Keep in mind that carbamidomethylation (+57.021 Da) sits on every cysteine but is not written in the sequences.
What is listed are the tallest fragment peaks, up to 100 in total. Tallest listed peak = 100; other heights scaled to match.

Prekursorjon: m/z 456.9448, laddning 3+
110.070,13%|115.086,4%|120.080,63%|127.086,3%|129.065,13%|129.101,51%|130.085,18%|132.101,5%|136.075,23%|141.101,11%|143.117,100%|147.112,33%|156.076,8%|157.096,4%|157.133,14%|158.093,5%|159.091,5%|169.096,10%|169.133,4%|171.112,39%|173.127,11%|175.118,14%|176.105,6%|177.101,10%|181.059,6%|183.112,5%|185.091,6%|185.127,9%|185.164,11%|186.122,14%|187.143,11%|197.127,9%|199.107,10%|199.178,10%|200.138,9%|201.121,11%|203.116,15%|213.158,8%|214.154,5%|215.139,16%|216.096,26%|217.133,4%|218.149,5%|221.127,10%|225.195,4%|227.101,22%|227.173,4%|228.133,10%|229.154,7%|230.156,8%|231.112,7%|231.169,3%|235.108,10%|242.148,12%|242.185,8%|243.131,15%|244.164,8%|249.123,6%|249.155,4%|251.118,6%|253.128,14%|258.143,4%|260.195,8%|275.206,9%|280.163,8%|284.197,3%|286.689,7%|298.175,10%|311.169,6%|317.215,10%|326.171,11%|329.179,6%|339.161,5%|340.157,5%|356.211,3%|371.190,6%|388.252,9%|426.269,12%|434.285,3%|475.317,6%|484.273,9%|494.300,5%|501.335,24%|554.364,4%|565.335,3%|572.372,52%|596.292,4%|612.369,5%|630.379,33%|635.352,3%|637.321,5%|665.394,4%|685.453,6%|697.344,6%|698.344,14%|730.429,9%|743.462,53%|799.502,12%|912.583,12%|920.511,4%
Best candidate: AGLSQINIPSLKK - confident, 99%
Molecular formula: C61H109N17O18
Precursor mass error: -0.8 ppm
Intensity explained: 21%
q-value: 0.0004
Order not shown by the fragments: A1-G2, S10-L11
Interpreted peaks: 129.07 (b2+), 129.10 (y1-H2O+), 130.09 (y1-NH3+), 147.11 (y1+), 214.15 (a3+), 242.15 (b3+), 275.21 (y2+), 286.69 (y5++), 311.17 (b4-H2O+), 329.18 (b4+), 475.32 (y4+), 554.36 (y5-H2O+), 572.37 (y5+), 612.37 (y11-NH3++), 685.45 (y6+), 799.50 (y7+), 912.58 (y8+)

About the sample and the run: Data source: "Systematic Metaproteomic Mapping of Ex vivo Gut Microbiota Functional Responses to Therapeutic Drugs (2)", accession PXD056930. The sample: organism: human gut metagenome; material: feces (ex vivo cultured gut microbiota). Digestion: trypsin. Acquisition: HCD on Orbitrap Exploris 480.